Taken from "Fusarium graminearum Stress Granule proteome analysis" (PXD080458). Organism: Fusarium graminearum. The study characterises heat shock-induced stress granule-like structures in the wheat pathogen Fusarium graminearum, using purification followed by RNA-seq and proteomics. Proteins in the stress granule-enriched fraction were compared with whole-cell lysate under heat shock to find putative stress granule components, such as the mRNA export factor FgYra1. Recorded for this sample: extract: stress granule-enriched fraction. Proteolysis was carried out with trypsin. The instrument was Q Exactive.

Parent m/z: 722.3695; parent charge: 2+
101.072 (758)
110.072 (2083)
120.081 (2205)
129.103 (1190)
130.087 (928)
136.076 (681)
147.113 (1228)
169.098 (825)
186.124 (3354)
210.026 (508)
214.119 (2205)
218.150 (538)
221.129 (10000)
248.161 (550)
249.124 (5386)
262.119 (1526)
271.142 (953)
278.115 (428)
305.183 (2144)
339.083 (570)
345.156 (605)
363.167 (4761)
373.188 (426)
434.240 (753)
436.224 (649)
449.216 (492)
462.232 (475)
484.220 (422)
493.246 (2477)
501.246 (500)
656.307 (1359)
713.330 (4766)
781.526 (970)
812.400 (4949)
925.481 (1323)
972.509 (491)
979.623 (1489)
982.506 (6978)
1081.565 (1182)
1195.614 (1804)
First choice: TFNVGIVGYGMSAK
P(correct): 0.99
Competing matches: none
Modified residues: none
Monoisotopic mass: 1442.7228 Da
Error: +1.1 ppm
Intensity explained: 87%
Bonds covered: 12 of 13
Protein match: Oxidoreductase (FUG_LOCUS511796, A0A4U9EPK0)
Residues: 5-18
Taxon: Gibberella zeae
Precursor neutral mass: 1442.724 Da
Order not shown by the fragments: T1-F2
Marked peaks: {"immonium F": 120.081, "y1-H2O": 129.103, "y1-NH3": 130.087, "immonium Y": 136.076, "y1": 147.113, "NV-CO internal": 186.124, "NV internal": 214.119, "y2": 218.150, "a2": 221.129, "b2": 249.124, "FN internal": 262.119, "NVG internal": 271.142, "GYG internal": 278.115, "y3": 305.183, "b3-H2O": 345.156, "b3": 363.167, "a4": 434.240, "y4": 436.224, "b4": 462.232, "y5": 493.246, "b5-H2O": 501.246, "y6": 656.307, "y7": 713.330, "y8": 812.400, "y9": 925.481, "y10": 982.506, "y11": 1081.565, "y12": 1195.614}